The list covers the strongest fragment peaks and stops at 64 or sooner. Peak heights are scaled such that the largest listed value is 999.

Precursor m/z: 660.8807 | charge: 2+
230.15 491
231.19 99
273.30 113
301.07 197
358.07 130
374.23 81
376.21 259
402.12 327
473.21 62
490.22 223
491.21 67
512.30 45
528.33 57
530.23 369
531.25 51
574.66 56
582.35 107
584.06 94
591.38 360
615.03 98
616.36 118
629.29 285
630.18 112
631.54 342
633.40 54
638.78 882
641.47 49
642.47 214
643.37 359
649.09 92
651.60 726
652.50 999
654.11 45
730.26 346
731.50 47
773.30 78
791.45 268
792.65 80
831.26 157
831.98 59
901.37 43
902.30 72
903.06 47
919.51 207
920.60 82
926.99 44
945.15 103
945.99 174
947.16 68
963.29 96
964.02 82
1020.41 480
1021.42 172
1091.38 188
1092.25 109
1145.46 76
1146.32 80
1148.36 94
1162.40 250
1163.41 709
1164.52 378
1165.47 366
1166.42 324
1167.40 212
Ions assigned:
y1: 376.21
y2: 490.22
y3: 591.38
y5: 791.45
y6: 919.51
y7: 1020.41
b1: 301.07
b2: 402.12
b3: 530.23
b5: 730.26
b6: 831.26
y1-H2O: 358.07
y2-NH3: 473.21
y5-H2O: 773.30
y6-H2O: 901.37
y6-NH3: 902.30
b3-H2O: 512.30
a1: 273.30
a2: 374.23
prec-H2O 2+: 651.60
y2 M+1: 491.21
b3 M+1: 531.25
y5 M+1: 792.65
y6 M+1: 920.60
y7 M+1: 1021.42
Candidate: [TMT6plex]-ATQEATNK[TMT6plex]
Est. probability: 98%
Other possibilities: nothing close
PTMs: a TMT 6/10/11-plex tag on the N-terminus and a TMT 6/10/11-plex tag on K8; Calculated monoisotopic mass: 1319.7451 Da; Cleavages seen: 6 of 7; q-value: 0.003; Neutral mass: 1319.747 Da; Order taken from the database: E4-A5

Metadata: Species in the dataset: Homo sapiens and Mus musculus. The sample: material: hippocampus; tmt channels: Ubqln2 knockout and wild type littermates mixed; method: TMT10-plex SPS-MS3, Orbitrap Fusion; fraction: 12. Protein cleavage by trypsin. The peptide ions were fragmented by CID. Fragment tolerance: 0.5 m/z.